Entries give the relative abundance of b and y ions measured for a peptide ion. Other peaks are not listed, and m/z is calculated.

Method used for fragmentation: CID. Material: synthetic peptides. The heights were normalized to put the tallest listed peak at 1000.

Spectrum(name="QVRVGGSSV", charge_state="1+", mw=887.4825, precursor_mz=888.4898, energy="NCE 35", mzs=np.array([771.41,384.24,661.36,684.38,760.43,505.26,349.17,540.33,597.35,483.30,406.19]), intensities=np.array([1000,250,250,180,150,120,100,80,80,70,30]), assignment=["b8","b3","y7","b7","y8","y6","y4","b5","b6","b4","y5"])

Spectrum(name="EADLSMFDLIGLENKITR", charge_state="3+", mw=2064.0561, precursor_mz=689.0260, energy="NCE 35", mzs=np.array([818.94,775.42,709.90,933.00,875.48,465.77,636.37,930.54,647.27,522.31,631.39,437.26,578.86,276.17,429.20,760.43,895.46,968.51,316.11,389.25,516.23,838.91,873.52,909.37,1022.45,380.72,517.35,794.34,945.98,1135.53,201.09,1043.62]), intensities=np.array([1000,610,360,250,220,130,130,100,90,80,70,60,60,50,50,50,50,50,40,40,40,40,40,40,40,20,20,20,20,20,10,10]), assignment=["y14 2+","y13 2+","y12 2+","y16 2+","y15 2+","y8 2+","y11 2+","y8","b6","y9 2+","y5","y7 2+","y10 2+","y2","b4","y6","b16 2+","y17 2+","b3","y3","b5","b15 2+","y7","b8","b9","y6 2+","y4","b7","b17 2+","b10","b2","y9"])

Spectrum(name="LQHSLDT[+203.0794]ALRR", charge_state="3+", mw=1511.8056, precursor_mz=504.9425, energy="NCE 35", mzs=np.array([636.34,567.81,535.26,242.15,410.24,467.75,694.35,379.21,290.17,700.37,466.24,524.29,175.12,819.47]), intensities=np.array([1000,180,120,110,100,60,60,50,40,40,30,30,10,10]), assignment=["y9 2+","y8 2+","b8 2+","b2","y5 2+","y6 2+","b6","b3","b5 2+","y10 2+","b4","y7 2+","y1","y5"])

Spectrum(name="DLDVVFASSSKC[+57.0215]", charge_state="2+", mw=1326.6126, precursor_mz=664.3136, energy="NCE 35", mzs=np.array([1149.58,786.35,542.28,568.24,760.39,885.41,639.28,847.42,481.21,443.21,689.35,344.15,1021.48,394.18,934.45,1099.51,307.14,984.48,229.12,550.26,606.80,575.29,492.74]), intensities=np.array([1000,550,350,320,320,320,250,250,230,220,170,150,140,90,90,80,70,60,50,50,50,40,10]), assignment=["b11","y7","b5","y5","b7","y8","y6","b8","y4","b4","b6","b3","b10","y3","b9","y10","y2","y9","b2","y10 2+","y11 2+","b11 2+","y9 2+"])